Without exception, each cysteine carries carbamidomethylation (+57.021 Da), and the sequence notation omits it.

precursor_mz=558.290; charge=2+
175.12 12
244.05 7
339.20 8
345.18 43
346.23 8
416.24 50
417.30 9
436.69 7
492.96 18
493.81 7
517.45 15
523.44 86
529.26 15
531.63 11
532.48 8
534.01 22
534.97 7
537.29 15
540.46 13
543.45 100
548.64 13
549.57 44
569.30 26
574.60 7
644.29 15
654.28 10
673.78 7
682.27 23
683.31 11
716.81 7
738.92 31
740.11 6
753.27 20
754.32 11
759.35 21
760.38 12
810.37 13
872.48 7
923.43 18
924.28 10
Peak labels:
- 175.12: y1 +R
- 345.18: y3 +GI
- 416.24: y4 +A
- 529.26: y5 +I
- 644.29: y6 +D
- 759.35: y7 +D
- 872.48: y8 +L
- 436.69: y8 2+
- 244.05: b2 +EN
- 339.20: b3-H2O
- 682.27: b6-H2O
- 753.27: b7-H2O
- 810.37: b8-H2O
- 923.43: b9-H2O
- 549.57: parent-H2O 2+
- 417.30: y4 13C
- 683.31: b6-H2O 13C
- 760.38: y7 13C
- 924.28: b9-H2O 13C
Leading candidate: ENLDDIAGIR
Conf.: 99%
Could also be: none in contention
Elemental formula: C46H78N14O18
Calculated monoisotopic mass: 1114.5619 Da
Matched intensity: 45%
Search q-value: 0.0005
Precursor neutral mass: 1114.565 Da

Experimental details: The sample derives from Eubacterium limosum. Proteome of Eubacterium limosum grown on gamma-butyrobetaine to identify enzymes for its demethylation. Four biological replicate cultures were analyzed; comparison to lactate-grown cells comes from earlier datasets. The sample: strain: ATCC 8486; genome: CP019962.1; material: cells; treatment: gamma-butyrobetaine as growth substrate; dose: 50 mM; medium: defined anaerobic low salt medium. Proteins were proteolysed with trypsin. Acquired on Orbitrap Fusion. Expect fragment mass errors of up to 0.5 m/z.